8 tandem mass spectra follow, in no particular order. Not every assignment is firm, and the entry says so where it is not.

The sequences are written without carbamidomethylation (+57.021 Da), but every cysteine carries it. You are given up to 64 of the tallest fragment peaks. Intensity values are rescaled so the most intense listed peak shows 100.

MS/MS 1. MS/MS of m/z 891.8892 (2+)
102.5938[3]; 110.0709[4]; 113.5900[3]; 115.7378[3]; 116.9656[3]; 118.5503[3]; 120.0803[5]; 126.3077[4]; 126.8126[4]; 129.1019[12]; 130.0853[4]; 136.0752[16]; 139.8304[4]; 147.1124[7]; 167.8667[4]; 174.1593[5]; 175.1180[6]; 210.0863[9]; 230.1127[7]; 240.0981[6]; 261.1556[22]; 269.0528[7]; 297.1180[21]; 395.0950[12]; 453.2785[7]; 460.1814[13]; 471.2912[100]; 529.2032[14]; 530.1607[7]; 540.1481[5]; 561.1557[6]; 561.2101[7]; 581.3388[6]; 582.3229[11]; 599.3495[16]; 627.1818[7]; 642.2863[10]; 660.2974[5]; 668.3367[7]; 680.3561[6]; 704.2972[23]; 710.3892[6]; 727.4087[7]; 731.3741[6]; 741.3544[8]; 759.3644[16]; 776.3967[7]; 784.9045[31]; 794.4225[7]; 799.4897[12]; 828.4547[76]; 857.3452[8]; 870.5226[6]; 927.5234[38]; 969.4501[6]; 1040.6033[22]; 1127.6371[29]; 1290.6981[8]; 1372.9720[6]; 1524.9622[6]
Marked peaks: 147.1124 y1 +K, 261.1556 y3 +GG, 471.2912 y5 +PL, 599.3495 y6 +Q, 727.4087 y7 +Q, 828.4547 y8 +T, 927.5234 y9 +V, 1040.6033 y10 +L, 1127.6371 y11 +S, 1290.6981 y12 +Y, 269.0528 b2 +ST[Phospho], 129.1019 y1-H2O, 130.0853 y1-NH3, 582.3229 y6-NH3, 395.0950 b4-H3PO4, 857.3452 b8-H3PO4, 230.1127 int TQ, 136.0752 Y immonium
Candidate sequences:
  ST[Phospho]GS[Phospho]YSLVTQQPLGGK | toss-up
  S[Phospho]TGS[Phospho]YSLVTQQPLGGK | toss-up
  S[Phospho]T[Phospho]GSYSLVTQQPLGGK | long shot
Measured neutral mass: 1781.764 Da

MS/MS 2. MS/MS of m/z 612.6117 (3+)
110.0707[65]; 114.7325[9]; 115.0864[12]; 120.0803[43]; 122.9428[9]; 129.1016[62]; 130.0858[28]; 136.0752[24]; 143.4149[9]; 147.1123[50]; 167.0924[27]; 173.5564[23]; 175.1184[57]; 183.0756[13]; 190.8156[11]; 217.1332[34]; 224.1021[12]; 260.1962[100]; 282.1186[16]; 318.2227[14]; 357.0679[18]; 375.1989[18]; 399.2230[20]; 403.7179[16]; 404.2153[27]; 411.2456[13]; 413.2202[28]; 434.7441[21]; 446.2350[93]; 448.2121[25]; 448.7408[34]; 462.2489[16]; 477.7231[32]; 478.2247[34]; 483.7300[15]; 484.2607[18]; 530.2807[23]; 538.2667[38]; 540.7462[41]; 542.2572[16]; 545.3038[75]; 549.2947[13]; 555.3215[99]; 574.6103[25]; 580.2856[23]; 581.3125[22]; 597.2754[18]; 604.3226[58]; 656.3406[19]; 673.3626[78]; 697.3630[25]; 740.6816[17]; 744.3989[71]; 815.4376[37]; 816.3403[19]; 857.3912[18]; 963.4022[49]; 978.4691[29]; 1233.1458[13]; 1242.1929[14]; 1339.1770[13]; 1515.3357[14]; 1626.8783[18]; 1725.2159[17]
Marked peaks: 175.1184 y1 +R, 375.1989 y3 +AE, 446.2350 y4 +A, 545.3038 y5 +V, 673.3626 y6 +Q, 744.3989 y7 +A, 815.4376 y8 +A, 530.2807 y10(2+) +PF, 656.3406 y6-NH3, 411.2456 b4-H3PO4, 597.2754 b11-H3PO4(2+), 120.0803 F immonium
Candidate sequences:
  GS[Phospho]RKST[Phospho]PFAAQVAAER | toss-up
  GS[Phospho]RKS[Phospho]TPFAAQVAAER | long shot
  GSRKS[Phospho]T[Phospho]PFAAQVAAER | long shot
Measured neutral mass: 1834.813 Da

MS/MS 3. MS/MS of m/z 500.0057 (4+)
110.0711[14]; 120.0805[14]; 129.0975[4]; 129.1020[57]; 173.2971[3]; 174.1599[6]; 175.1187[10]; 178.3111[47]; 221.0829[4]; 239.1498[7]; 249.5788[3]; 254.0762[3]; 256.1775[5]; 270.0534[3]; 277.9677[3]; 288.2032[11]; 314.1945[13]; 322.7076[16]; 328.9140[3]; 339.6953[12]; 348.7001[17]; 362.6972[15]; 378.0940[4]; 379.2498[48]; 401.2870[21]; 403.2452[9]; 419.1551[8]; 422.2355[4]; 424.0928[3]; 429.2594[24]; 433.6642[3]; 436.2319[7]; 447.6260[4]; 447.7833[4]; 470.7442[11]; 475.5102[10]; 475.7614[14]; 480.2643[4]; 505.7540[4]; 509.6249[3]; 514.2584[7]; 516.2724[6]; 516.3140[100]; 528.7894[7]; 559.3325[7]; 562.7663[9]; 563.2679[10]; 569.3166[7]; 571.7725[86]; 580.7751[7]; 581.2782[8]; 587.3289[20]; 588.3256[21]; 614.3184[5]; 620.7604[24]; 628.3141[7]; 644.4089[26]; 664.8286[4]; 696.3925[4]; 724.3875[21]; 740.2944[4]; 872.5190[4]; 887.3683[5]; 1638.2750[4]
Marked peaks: 175.1187 y1 +R, 288.2032 y2 +L, 401.2870 y3 +L, 516.3140 y4 +D, 644.4089 y5 +K, 322.7076 y5(2+), 379.2498 y6(2+) +L, 872.5190 y7 +D, 581.2782 y14(3+), 256.1775 b2 +VR, 403.2452 b3 +F, 587.3289 b5 +PS, 724.3875 b6 +H, 362.6972 b6(2+), 436.2319 b7(2+) +F, 620.7604 b10(2+) +S[Phospho]SD, 314.1945 y5-NH3(2+), 588.3256 y10-H3PO4(2+), 239.1498 b2-NH3, 120.0805 b2-NH3(2+), 569.3166 b5-H2O, 470.7442 b8-H3PO4(2+), 514.2584 b9-H3PO4(2+), 571.7725 b10-H3PO4(2+), 628.3141 b11-H3PO4(2+), 559.3325 a5, 696.3925 a6, 475.5102 precursor-H3PO4(4+), 110.0711 H immonium, 475.7614 precursor-H3PO4(4+) M+1
Candidate sequences:
  VRFPSHFS[Phospho]SDLKDLLR | very likely
Modifications: phosphorylation on S8
Backbone bonds with an ion: 12 of 15
Measured neutral mass: 1995.994 Da

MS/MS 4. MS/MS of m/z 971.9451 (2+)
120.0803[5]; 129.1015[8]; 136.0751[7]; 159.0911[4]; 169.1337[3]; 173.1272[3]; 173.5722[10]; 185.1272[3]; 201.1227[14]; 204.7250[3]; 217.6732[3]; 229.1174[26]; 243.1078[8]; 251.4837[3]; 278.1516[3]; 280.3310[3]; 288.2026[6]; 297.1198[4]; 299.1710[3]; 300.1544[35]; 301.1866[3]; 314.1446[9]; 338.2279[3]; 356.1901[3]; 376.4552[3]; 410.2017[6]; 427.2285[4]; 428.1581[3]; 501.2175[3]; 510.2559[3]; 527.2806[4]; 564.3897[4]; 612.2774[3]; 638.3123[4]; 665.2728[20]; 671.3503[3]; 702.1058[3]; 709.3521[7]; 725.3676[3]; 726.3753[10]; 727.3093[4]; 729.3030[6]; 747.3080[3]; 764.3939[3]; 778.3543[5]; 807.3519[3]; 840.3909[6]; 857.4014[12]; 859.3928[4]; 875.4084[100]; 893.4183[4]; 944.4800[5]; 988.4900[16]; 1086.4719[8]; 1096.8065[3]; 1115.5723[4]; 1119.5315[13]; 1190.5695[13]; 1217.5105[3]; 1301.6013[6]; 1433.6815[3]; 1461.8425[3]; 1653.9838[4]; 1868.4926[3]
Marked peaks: 278.1516 y2 +MK, 1086.4719 y9, 1217.5105 y10 +M, 229.1174 b2 +DL, 300.1544 b3 +A, 527.2806 b5 +LN, 726.3753 b7 +QA, 129.1015 y1-H2O, 665.2728 y6-H3PO4, 778.3543 y7-H3PO4, 875.4084 y8-H3PO4, 988.4900 y9-H3PO4, 1119.5315 y10-H3PO4, 1190.5695 y11-H3PO4, 510.2559 b5-NH3, 638.3123 b6-NH3, 709.3521 b7-NH3, 840.3909 b8-NH3, 201.1227 a2, 185.1272 int LA, 243.1078 int NQ, 299.1710 int ALN, 314.1446 int NQA, 356.1901 int LNQ, 427.2285 int ALNQ
Candidate sequences:
  DLALNQAMIPLGS[Phospho]CTMK | likely
  DLALNQAMIPLGSCT[Phospho]MK | long shot
Measured neutral mass: 1941.876 Da

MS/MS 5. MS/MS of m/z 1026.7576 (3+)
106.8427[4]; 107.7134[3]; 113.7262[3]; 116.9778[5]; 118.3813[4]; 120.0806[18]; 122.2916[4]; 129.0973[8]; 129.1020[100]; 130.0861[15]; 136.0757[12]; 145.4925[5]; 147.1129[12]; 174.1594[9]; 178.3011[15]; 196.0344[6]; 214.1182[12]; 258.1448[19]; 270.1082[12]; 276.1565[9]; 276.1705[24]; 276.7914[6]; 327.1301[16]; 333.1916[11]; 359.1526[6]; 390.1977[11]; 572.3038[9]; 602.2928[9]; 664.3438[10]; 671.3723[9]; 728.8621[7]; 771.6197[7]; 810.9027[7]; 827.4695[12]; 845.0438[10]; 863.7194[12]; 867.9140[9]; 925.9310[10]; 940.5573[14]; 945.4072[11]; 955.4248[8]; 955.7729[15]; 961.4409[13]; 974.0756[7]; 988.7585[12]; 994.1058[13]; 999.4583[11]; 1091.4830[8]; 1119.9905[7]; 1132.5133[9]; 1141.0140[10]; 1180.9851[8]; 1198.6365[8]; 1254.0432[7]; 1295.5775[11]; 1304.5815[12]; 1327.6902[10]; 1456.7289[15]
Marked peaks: 147.1129 y1 +K, 276.1565 y2 +E, 390.1977 y3 +N, 276.1705 b2 +FK, 333.1916 b3 +G, 602.2928 b6 +PGD, 129.1020 y1-H2O, 130.0861 y1-NH3, 258.1448 y2-H2O, 572.3038 y5-H3PO4, 327.1301 y5-NH3(2+), 671.3723 y6-H3PO4, 827.4695 y7-H3PO4, 940.5573 y8-H3PO4, 1198.6365 y10-H3PO4, 1327.6902 y11-H3PO4, 664.3438 y11-H3PO4(2+), 1456.7289 y12-H3PO4, 728.8621 y12-H3PO4(2+), 867.9140 y14-H3PO4(2+), 994.1058 precursor-H3PO4(3+), 270.1082 int PGD, 120.0806 F immonium, 136.0757 Y immonium
Candidate sequences:
  FKGPGDTS[Phospho]NFDDYEEEEIRVS[Phospho]INEK | likely
  FKGPGDT[Phospho]SNFDDYEEEEIRVS[Phospho]INEK | long shot
Measured neutral mass: 3077.251 Da

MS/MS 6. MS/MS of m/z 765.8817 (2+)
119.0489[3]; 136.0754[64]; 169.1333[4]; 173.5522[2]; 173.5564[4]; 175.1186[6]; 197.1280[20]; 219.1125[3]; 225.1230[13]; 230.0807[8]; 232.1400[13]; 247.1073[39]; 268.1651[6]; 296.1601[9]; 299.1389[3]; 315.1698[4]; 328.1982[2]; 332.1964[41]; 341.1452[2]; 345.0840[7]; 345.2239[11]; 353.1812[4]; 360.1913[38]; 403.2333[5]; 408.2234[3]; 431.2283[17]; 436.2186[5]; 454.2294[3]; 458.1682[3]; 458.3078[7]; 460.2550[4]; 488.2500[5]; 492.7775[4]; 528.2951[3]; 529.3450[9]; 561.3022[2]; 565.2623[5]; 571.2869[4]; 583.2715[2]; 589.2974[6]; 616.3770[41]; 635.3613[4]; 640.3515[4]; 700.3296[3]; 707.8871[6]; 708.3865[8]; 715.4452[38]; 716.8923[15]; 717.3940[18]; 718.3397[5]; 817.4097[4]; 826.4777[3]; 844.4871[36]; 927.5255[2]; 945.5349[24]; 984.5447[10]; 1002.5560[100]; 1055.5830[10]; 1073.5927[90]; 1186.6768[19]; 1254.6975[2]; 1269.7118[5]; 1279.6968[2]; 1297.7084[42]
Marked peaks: 175.1186 y1 +R, 232.1400 y2 +G, 345.2239 y3 +L, 458.3078 y4 +L, 529.3450 y5 +A, 616.3770 y6 +S, 715.4452 y7 +V, 844.4871 y8 +E, 945.5349 y9 +T, 1002.5560 y10 +G, 1073.5927 y11 +A, 1186.6768 y12 +L, 345.0840 b2 +YT[Phospho], 458.1682 b3 +L, 328.1982 y3-NH3, 826.4777 y8-H2O, 927.5255 y9-H2O, 984.5447 y10-H2O, 492.7775 y10-H2O(2+), 1055.5830 y11-H2O, 528.2951 y11-H2O(2+), 1269.7118 y13-H3PO4, 635.3613 y13-H3PO4(2+), 247.1073 b2-H3PO4, 360.1913 b3-H3PO4, 431.2283 b4-H3PO4, 488.2500 b5-H3PO4, 589.2974 b6-H3PO4, 718.3397 b7-H3PO4, 817.4097 b8-H3PO4, 716.8923 precursor-H3PO4(2+), 136.0754 Y immonium, 717.3940 precursor-H3PO4(2+) M+1
Candidate sequences:
  YT[Phospho]LAGTEVSALLGR | near certain
Modifications: phosphorylation on T2
Backbone bonds with an ion: 12 of 13
Measured neutral mass: 1529.749 Da

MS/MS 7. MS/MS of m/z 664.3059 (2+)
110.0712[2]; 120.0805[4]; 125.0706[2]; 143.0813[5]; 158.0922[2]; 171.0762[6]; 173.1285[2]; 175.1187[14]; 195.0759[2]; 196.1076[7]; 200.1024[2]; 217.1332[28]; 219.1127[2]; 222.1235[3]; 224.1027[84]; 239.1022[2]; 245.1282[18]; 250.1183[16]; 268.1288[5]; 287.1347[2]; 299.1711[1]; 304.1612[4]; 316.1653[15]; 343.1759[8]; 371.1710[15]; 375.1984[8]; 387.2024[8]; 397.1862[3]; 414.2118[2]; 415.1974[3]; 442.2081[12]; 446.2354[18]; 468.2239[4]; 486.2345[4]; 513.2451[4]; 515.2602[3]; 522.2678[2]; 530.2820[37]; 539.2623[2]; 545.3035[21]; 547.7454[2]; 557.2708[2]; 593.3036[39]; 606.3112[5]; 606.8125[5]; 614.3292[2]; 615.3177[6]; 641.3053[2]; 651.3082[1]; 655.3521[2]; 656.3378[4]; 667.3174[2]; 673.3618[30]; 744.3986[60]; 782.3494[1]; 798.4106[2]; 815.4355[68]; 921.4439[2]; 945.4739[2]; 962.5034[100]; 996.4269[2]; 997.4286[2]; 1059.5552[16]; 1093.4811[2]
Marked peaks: 175.1187 y1 +R, 304.1612 y2 +E, 375.1984 y3 +A, 446.2354 y4 +A, 545.3035 y5 +V, 673.3618 y6 +Q, 744.3986 y7 +A, 815.4355 y8 +A, 962.5034 y9 +F, 1059.5552 y10 +P, 530.2820 y10(2+), 158.0922 y1-NH3, 287.1347 y2-NH3, 655.3521 y6-H2O, 656.3378 y6-NH3, 798.4106 y8-NH3, 945.4739 y9-NH3, 171.0762 b2-H3PO4, 268.1288 b3-H3PO4, 415.1974 b4-H3PO4, 486.2345 b5-H3PO4, 557.2708 b6-H3PO4, 615.3177 precursor-H3PO4(2+), 143.0813 int AA, 200.1024 int AQ, 217.1332 int PF-CO, 219.1127 int FA, 245.1282 int PF, 299.1711 int AQV, 316.1653 int PFA, 387.2024 int PFAA, 515.2602 int PFAAQ, 614.3292 int PFAAQV, 120.0805 F immonium
Candidate sequences:
  S[Phospho]TPFAAQVAAER | toss-up
  ST[Phospho]PFAAQVAAER | toss-up
Measured neutral mass: 1326.597 Da

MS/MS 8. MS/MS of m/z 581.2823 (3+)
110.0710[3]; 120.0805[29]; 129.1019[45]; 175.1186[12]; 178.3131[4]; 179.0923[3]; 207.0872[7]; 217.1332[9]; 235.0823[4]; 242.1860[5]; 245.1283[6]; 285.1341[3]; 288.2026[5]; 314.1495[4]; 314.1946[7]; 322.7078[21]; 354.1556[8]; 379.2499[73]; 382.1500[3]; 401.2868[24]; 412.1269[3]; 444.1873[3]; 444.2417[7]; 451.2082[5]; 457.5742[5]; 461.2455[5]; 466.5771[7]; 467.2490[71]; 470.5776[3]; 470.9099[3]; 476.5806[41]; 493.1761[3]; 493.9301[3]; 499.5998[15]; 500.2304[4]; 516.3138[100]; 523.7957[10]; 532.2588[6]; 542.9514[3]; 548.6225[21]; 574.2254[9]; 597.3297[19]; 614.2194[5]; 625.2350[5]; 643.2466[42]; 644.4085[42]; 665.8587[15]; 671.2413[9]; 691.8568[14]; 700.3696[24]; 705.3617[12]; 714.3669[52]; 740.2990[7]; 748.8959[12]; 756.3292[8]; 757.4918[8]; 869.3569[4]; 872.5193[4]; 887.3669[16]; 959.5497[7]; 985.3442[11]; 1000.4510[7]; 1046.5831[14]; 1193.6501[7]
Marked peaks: 175.1186 y1 +R, 288.2026 y2 +L, 401.2868 y3 +L, 516.3138 y4 +D, 644.4085 y5 +K, 322.7078 y5(2+), 757.4918 y6 +L, 379.2499 y6(2+), 872.5193 y7 +D, 959.5497 y8 +S, 1046.5831 y9 +S, 523.7957 y9(2+), 1193.6501 y10 +F, 597.3297 y10(2+), 665.8587 y11(2+) +H, 444.2417 y11(3+), 532.2588 y13(3+) +PS[Phospho], 245.1283 b2 +FP, 412.1269 b3 +S[Phospho], 985.3442 b8, 493.1761 b8(2+), 314.1946 y5-NH3(2+), 700.3696 y12-H3PO4(2+), 748.8959 y13-H3PO4(2+), 314.1495 b3-H3PO4, 451.2082 b4-H3PO4, 887.3669 b8-H3PO4, 444.1873 b8-H3PO4(2+), 1000.4510 b9-H3PO4, 217.1332 a2, 548.6225 precursor-H3PO4(3+), 242.1860 int LK, 285.1341 int HF, 110.0710 H immonium, 120.0805 F immonium
Candidate sequences:
  FPS[Phospho]HFSSDLKDLLR | near certain
Modifications: phosphorylation on S3
Backbone bonds with an ion: 13 of 13
Measured neutral mass: 1740.825 Da

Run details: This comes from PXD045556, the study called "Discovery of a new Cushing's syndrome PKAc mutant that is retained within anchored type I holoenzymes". The study covers Escherichia coli and Homo sapiens.